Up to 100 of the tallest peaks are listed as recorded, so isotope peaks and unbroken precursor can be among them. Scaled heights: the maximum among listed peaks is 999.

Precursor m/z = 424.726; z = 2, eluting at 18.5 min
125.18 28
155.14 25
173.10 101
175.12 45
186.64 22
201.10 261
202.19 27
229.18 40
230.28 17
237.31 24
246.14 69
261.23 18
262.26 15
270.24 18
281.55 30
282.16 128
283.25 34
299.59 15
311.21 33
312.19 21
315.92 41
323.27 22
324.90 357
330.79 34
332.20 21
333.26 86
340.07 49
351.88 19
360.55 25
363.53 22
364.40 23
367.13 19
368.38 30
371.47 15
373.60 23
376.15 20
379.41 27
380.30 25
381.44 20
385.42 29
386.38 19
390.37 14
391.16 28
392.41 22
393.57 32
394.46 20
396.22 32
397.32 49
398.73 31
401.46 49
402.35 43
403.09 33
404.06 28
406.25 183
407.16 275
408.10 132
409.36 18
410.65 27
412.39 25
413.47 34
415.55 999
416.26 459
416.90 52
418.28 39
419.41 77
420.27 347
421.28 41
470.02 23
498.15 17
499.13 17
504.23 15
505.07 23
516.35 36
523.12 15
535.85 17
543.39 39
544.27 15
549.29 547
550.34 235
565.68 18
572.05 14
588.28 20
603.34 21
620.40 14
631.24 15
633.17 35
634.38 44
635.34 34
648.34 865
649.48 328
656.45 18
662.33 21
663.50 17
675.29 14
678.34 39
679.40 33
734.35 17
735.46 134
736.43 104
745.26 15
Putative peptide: LSVESSAR
Probability: 99%
Competing matches: n/a
Monoisotopic mass: 847.4399 Da | Matched intensity: 59% | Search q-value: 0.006 | Protein: Cytosol non-specific dipeptidase (SAMN02745229_01501, A0A1M5YJ88) | Location: 466-473 | Order not fixed by the main ion series: none
Identified fragments: 173.10: a2 | 175.12: y1 | 201.10: b2 | 229.18: y2-NH3 | 246.14: y2 | 282.16: b3-H2O | 324.90: y6(2+) | 333.26: y3 | 415.55: p-H2O(2+) | 420.27: y4 | 421.28: y4 isotope | 516.35: b5 | 549.29: y5 | 550.34: y5 isotope | 603.34: b6 | 648.34: y6 | 649.48: y6 isotope | 735.46: y7

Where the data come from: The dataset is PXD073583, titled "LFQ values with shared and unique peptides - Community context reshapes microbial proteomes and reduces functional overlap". The digesting enzyme was trypsin. Spectra were acquired by CID fragmentation. The fragment scans are low resolution (about ±0.5 m/z).